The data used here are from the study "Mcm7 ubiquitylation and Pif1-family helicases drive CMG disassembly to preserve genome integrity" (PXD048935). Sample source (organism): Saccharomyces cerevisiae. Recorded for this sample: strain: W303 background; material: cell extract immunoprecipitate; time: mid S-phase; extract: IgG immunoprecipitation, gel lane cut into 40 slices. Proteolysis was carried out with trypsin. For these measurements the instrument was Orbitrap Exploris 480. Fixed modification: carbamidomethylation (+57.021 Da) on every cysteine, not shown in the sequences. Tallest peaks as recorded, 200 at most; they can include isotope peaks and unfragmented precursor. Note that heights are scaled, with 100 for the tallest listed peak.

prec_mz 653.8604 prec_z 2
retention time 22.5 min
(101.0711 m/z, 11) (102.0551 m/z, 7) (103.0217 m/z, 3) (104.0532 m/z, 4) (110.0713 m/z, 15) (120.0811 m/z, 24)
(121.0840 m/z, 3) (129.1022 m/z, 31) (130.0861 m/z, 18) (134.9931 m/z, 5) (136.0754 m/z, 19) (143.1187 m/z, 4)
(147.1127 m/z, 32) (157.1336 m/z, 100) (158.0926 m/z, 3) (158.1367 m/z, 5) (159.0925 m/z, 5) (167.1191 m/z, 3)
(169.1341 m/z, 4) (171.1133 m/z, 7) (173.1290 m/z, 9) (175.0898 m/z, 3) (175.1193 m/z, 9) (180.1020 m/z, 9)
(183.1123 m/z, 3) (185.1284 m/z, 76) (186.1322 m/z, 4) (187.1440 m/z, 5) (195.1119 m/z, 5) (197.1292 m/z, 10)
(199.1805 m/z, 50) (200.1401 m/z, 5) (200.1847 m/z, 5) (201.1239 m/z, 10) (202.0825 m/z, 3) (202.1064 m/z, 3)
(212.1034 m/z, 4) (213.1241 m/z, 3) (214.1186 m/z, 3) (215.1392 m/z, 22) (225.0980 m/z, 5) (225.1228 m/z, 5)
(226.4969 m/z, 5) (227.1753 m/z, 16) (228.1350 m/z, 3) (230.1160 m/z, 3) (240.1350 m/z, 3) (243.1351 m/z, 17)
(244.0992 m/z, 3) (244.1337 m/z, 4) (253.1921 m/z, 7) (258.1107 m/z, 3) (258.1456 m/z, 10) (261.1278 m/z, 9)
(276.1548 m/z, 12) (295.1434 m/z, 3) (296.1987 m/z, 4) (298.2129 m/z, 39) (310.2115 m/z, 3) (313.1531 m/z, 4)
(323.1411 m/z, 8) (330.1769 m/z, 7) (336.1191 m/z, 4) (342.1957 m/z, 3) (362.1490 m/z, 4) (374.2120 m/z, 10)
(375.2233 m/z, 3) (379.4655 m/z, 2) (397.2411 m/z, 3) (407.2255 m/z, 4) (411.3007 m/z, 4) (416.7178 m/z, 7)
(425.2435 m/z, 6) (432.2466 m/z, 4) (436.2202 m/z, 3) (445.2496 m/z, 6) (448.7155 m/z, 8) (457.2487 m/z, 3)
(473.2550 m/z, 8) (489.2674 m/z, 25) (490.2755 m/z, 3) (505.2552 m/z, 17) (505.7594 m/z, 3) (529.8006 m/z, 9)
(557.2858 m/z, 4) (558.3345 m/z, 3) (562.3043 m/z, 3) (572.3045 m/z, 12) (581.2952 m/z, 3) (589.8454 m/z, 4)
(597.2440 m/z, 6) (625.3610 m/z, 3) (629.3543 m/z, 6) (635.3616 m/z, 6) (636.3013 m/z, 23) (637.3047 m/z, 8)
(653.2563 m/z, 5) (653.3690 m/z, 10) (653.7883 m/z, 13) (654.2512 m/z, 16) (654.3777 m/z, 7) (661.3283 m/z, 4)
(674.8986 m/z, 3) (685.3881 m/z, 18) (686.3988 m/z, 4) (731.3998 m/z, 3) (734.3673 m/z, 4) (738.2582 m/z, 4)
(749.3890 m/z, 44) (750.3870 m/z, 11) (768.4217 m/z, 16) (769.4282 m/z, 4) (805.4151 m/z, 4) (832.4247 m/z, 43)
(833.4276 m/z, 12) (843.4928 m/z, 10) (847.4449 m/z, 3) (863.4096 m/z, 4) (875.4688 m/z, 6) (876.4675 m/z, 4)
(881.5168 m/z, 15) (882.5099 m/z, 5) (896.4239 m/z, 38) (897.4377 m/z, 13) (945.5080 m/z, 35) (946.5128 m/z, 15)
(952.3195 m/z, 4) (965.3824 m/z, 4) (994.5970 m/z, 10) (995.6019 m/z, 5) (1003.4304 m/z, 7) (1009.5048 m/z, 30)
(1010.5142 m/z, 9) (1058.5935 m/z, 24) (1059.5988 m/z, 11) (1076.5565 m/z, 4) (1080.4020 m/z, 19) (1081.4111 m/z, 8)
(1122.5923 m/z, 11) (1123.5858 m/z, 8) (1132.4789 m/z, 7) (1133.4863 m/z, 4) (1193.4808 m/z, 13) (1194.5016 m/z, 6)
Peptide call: AILLM(ox)LM(ox)GGVEK [0.99]
Modifications: oxidation on M5 and oxidation on M7
Molecular formula: C57H103N13O17S2
Monoisotopic mass: 1305.7036 Da
Precursor mass error: +2.0 ppm
Source protein: DNA replication licensing factor MCM3 (MCM3, P24279)
Position in protein: 380-391
Protein's organism: Saccharomyces cerevisiae
Precursor neutral mass: 1305.706 Da
Marked peaks: 147.11 [y1 +K]; 276.15 [y2 +E]; 375.22 [y3 +V]; 432.25 [y4 +G]; 489.27 [y5 +G]; 636.30 [y6 +M(ox)]; 749.39 [y7 +L]; 896.42 [y8 +M(ox)]; 448.72 [y8++]; 1009.50 [y9 +L]; 505.26 [y9++]; 1122.59 [y10 +L]; 185.13 [b2 +AI]; 298.21 [b3 +L]; 411.30 [b4 +L]; 558.33 [b5 +M(ox)]; 875.47 [b8 +LM(ox)G]; 129.10 [y1-H2O]; 130.09 [y1-NH3]; 258.15 [y2-H2O]; 572.30 [y6-CH4SO]; 685.39 [y7-CH4SO]; 832.42 [y8-CH4SO]; 416.72 [y8-CH4SO++]; 945.51 [y9-CH4SO]; 473.26 [y9-CH4SO++]; 1058.59 [y10-CH4SO]; 167.12 [b2-H2O]; 157.13 [a2]; 214.12 [int. GGV]; 374.21 [int. LLM(ox)]; 102.06 [imm(E)]; 104.05 [imm(M)]; 158.14 [a2 isotope]; 186.13 [b2 isotope]; 490.28 [y5 isotope]; 505.76 [y9++ isotope]; 637.30 [y6 isotope]; 750.39 [y7 isotope]; 833.43 [y8-CH4SO isotope]; 876.47 [b8 isotope]; 946.51 [y9-CH4SO isotope]; 1010.51 [y9 isotope]; 1059.60 [y10-CH4SO isotope]; 1123.59 [y10 isotope]